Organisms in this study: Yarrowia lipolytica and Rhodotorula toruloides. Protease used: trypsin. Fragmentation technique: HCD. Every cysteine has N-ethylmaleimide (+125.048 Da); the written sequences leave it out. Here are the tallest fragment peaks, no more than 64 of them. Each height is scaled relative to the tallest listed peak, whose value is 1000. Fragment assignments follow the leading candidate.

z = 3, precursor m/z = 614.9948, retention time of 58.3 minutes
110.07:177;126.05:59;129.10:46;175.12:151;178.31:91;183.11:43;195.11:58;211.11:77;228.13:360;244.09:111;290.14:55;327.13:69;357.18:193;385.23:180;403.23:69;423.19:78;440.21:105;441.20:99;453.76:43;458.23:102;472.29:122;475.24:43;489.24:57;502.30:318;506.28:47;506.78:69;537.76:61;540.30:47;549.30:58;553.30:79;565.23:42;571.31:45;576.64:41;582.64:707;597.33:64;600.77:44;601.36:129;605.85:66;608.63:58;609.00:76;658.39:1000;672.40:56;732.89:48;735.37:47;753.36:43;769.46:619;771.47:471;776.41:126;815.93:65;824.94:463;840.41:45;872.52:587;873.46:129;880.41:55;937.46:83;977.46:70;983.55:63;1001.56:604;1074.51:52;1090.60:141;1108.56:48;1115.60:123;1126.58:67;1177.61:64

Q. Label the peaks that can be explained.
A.
| m/z | ion |
|---|---|
| 175.12 | y1+ |
| 472.29 | y4+ |
| 672.40 | y6+ |
| 769.46 | y7+ |
| 385.23 | y7++ |
| 453.76 | y8++ |
| 1090.60 | y10+ |
| 732.89 | y14++ |
| 776.41 | y15++ |
| 824.94 | y16++ |
| 873.46 | y17++ |
| 582.64 | y17+++ |
| 195.11 | b2+ |
| 937.46 | b10+ |
| 1074.51 | b11+ |
| 537.76 | b11++ |
| 228.13 | y4-NH3++ |
| 815.93 | y16-H2O++ |
| 735.37 | b8-H2O+ |
| 609.00 | prec-H2O+++ |
| 110.07 | imm H |

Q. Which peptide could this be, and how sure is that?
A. PPPSSSLSPSHPSLPVTR, 99%